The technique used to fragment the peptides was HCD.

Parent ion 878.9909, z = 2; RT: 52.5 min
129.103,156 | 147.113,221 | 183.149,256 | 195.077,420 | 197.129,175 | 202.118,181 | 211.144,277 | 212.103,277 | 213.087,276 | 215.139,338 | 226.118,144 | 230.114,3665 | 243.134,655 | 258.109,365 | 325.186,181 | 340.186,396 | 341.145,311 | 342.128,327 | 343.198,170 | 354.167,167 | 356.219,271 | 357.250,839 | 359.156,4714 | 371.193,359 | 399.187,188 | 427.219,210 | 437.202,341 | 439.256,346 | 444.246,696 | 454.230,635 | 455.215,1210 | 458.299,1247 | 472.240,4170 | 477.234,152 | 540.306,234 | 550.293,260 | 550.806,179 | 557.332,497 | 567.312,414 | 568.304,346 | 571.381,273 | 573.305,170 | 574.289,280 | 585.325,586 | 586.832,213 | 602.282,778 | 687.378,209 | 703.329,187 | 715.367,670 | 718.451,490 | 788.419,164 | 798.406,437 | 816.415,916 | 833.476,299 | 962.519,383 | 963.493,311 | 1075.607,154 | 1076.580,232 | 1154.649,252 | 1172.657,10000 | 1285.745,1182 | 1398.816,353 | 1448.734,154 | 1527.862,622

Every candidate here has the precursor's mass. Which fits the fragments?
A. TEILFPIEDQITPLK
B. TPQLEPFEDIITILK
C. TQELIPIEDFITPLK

Candidate C: TQELIPIEDFITPLK. Compare the matched b and y ions: 4 for A, 1 for B and 17 for C.

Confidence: 0.99
Marked peaks: 147.113 = y1; 357.250 = y3; 458.299 = y4; 571.381 = y5; 718.451 = y6; 833.476 = y7; 962.519 = y8; 1075.607 = y9; 1172.657 = y10; 586.832 = y10^2; 1285.745 = y11; 1398.816 = y12; 1527.862 = y13; 230.114 = b2; 359.156 = b3; 472.240 = b4; 585.325 = b5; 129.103 = y1-H2O; 1154.649 = y10-H2O; 212.103 = b2-H2O; 213.087 = b2-NH3; 341.145 = b3-H2O; 342.128 = b3-NH3; 454.230 = b4-H2O; 455.215 = b4-NH3; 567.312 = b5-H2O; 568.304 = b5-NH3; 202.118 = a2; 444.246 = a4; 557.332 = a5; 183.149 = int. IP-CO; 197.129 = int. IT-H2O; 211.144 = int. IP; 215.139 = int. IT; 243.134 = int. EL; 258.109 = int. QE; 340.186 = int. PIE; 356.219 = int. ELI; 371.193 = int. QEL; 477.234 = int. DFIT; 602.282 = int. PIEDF; 715.367 = int. PIEDFI